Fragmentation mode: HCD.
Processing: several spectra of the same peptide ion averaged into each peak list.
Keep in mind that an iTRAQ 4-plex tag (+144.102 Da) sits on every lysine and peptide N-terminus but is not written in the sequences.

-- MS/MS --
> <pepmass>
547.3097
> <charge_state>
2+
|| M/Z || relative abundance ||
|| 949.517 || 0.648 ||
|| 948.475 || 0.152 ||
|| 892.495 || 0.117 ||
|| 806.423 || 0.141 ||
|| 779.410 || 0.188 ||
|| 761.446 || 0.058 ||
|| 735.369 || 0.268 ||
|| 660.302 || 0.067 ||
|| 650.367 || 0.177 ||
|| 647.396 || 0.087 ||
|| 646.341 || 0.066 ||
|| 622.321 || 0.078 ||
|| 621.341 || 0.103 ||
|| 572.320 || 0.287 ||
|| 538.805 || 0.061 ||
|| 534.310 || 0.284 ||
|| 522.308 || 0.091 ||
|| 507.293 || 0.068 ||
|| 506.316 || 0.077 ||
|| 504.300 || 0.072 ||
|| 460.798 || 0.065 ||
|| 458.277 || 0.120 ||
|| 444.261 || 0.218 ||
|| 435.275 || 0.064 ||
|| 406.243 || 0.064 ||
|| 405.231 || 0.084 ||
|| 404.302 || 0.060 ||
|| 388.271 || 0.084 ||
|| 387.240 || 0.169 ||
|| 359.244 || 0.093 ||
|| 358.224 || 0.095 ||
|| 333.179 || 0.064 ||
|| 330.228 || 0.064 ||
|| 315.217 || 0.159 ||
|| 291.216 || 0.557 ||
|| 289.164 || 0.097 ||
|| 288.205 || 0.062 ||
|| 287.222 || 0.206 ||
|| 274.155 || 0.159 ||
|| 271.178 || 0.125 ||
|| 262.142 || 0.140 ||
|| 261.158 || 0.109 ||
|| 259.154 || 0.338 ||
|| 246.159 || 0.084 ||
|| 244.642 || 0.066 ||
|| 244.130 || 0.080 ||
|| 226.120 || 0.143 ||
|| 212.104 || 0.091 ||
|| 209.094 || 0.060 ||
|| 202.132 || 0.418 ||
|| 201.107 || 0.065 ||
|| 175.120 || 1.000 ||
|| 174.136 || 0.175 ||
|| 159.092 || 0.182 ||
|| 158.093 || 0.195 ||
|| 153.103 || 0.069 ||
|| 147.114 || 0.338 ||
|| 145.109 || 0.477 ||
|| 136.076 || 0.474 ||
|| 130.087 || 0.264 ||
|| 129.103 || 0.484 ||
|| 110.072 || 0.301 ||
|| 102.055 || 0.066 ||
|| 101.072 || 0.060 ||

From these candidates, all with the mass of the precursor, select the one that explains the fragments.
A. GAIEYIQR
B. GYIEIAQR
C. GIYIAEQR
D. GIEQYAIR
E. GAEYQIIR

D; GIEQYAIR. The matched b and y ions number 3 for A, 3 for B, 5 for C, 12 for D and 5 for E.

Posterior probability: 0.99
Explained peaks: Q immonium at 101.072; E immonium at 102.055; Y immonium at 136.076; whole tag at 145.109; y1-NH3 at 158.093; a1 at 174.136; y1 at 175.120; b1 at 202.132; y2-NH3 at 271.178; a2 at 287.222; y2 at 288.205; b2 at 315.217; y3 at 359.244; b3 at 444.261; y4-H2O at 504.300; y4 at 522.308; prec-NH3 2+ at 538.805; b4 at 572.320; y5 at 650.367; y6 at 779.410; b6 at 806.423; y7 at 892.495